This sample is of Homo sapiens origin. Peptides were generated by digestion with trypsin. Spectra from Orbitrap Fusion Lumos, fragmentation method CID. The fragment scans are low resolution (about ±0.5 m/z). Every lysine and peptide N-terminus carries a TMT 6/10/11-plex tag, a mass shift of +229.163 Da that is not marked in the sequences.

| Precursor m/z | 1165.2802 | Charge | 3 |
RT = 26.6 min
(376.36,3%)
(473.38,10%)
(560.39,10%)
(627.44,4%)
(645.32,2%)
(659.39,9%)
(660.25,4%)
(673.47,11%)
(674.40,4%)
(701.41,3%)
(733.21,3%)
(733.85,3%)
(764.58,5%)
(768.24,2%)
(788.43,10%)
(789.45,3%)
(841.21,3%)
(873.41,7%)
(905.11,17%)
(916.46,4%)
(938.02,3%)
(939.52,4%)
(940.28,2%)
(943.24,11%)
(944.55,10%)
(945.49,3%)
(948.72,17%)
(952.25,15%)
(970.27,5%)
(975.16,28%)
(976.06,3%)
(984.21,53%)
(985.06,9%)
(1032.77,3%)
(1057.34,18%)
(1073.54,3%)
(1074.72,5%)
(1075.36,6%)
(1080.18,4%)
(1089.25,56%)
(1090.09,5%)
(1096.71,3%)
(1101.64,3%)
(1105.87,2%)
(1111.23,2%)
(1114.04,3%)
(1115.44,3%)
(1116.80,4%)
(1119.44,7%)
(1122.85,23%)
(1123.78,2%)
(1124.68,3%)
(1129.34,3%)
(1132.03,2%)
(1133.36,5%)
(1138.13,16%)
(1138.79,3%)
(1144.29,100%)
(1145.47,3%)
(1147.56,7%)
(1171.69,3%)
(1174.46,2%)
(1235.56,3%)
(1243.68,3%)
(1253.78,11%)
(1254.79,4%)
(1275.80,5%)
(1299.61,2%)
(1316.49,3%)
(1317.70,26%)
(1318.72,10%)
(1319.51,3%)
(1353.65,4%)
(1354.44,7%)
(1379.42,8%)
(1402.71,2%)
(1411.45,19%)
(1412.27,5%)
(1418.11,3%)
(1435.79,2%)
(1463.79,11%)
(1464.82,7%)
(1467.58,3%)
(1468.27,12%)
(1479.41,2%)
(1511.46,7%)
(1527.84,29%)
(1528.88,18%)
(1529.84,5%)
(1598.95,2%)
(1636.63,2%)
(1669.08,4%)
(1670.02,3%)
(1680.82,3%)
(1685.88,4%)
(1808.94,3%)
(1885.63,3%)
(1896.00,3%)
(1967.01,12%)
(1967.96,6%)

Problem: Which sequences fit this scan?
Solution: TAEEM[Oxidation]KATESGAQSAPLPM[Oxidation]EGVDISPK, probability 99%

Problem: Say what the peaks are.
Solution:
| m/z | ion |
|---|---|
| 376.36 | y1 |
| 473.38 | y2 |
| 560.39 | y3 |
| 659.39 | y10 2+ |
| 673.47 | y4 |
| 674.40 | y4 isotope |
| 764.58 | y12 2+ |
| 788.43 | y5 |
| 905.11 | b13 2+ |
| 943.24 | y16 2+ |
| 944.55 | y7 |
| 945.49 | y7 isotope |
| 948.72 | b14 2+ |
| 975.16 | b15-H2O 2+ |
| 984.21 | b15 2+ |
| 1032.77 | b16 2+ |
| 1073.54 | y8 |
| 1089.25 | b17 2+ |
| 1275.80 | b20 2+ |
| 1317.70 | y10 |
| 1353.65 | b22 2+ |
| 1411.45 | b23 2+ |
| 1511.46 | b25 2+ |
| 1527.84 | y12 |
| 1528.88 | y12 isotope |
| 1598.95 | y13 |
| 1680.82 | b12 |
| 1685.88 | y14 |
| 1808.94 | b13 |
| 1896.00 | b14 |
| 1967.01 | b15 |
| 1967.96 | b15 isotope |